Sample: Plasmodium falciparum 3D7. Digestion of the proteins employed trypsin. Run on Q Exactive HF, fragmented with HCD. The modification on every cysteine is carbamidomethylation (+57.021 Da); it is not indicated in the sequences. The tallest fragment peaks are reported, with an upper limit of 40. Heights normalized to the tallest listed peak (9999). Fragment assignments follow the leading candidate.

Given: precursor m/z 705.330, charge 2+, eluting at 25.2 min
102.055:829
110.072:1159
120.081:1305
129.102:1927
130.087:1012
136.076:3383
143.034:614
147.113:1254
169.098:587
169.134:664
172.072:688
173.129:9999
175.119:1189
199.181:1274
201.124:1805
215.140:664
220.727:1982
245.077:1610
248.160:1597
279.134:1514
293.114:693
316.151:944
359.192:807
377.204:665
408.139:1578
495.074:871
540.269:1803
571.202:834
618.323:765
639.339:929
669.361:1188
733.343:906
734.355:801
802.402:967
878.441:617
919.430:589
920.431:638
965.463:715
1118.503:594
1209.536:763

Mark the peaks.
  102.055 imm(E)
  129.102 y1-H2O
  130.087 y1-NH3
  136.076 imm(Y)
  147.113 y1
  173.129 a2
  201.124 b2
  245.077 int DE
  248.160 y2
  293.114 int EY
  316.151 b3
  359.192 y3-H2O
  377.204 y3
  408.139 int DEY
  540.269 y4
  571.202 int DEYY
  639.339 y5
  802.402 y6
  965.463 y7
  1209.536 y9

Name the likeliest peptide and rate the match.
* SIDEYYVYETK (99%)

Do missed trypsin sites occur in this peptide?
Missed sites: 0.

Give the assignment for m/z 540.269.
That's y4 at m/z 540.269, in other words the last 4 residues (YETK), charge 1+.

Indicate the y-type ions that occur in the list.
y1, y2, y3, y4, y5, y6, y7 and y9.